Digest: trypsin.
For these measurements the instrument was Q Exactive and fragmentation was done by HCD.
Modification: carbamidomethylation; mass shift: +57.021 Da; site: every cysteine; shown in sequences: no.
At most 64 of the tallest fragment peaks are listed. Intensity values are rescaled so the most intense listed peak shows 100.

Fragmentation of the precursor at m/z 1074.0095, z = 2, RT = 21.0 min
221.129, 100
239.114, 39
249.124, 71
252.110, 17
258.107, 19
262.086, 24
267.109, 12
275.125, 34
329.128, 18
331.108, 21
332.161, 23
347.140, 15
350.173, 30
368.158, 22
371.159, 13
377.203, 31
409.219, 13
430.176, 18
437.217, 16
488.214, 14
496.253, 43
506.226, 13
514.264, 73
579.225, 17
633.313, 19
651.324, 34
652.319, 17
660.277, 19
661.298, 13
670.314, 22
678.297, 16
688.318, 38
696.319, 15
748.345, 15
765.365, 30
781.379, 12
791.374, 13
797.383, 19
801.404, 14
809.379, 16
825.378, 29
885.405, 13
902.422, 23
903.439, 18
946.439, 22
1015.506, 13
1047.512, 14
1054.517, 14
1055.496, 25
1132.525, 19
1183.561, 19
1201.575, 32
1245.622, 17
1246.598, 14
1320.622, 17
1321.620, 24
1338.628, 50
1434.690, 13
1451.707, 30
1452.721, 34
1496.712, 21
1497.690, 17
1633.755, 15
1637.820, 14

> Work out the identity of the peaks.
221.129 is a2, 514.264 is y4, 249.124 is b2, 1338.628 is y11, 496.253 is y4-H2O, 239.114 is internal HT, 275.125 is internal HH, 651.324 is y5, 1452.721 is y12 isotope, 1201.575 is y10, 377.203 is y3, 765.365 is y6, 1451.707 is y12, 350.173 is b3, 1055.496 is y9-NH3, 1321.620 is y11-NH3, 262.086 is internal TC, 332.161 is b3-H2O, 902.422 is y7, 368.158 is internal HTE, 946.439 is b8, 1496.712 is b13, 633.313 is y5-H2O, 1132.525 is b10, 1183.561 is y10-H2O, 329.128 is internal CSV-H2O, 579.225 is b5-H2O, 252.110 is internal HN, 1320.622 is y11-H2O, 437.217 is internal LHEG, 809.379 is b7, 678.297 is b6-H2O, 347.140 is internal CSV, 748.345 is y6-NH3, 1633.755 is b14, 1637.820 is y14, 1054.517 is y9-H2O, 885.405 is y7-NH3, 1015.506 is y8, 1434.690 is y12-NH3, 661.298 is y11-NH3 2+, 791.374 is b7-H2O, 267.109 is internal HE

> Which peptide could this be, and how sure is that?
TFTCSVLHEGLHNHHTEK 0.99

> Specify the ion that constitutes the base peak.
m/z 221.129 is due to a2, that is, the first 2 residues (TF), charge 1+, minus CO.

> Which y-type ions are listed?
y3, y4, y5, y6, y7, y8, y10, y11, y12 and y14.

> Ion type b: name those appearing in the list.
b2, b3, b7, b8, b10, b13 and b14.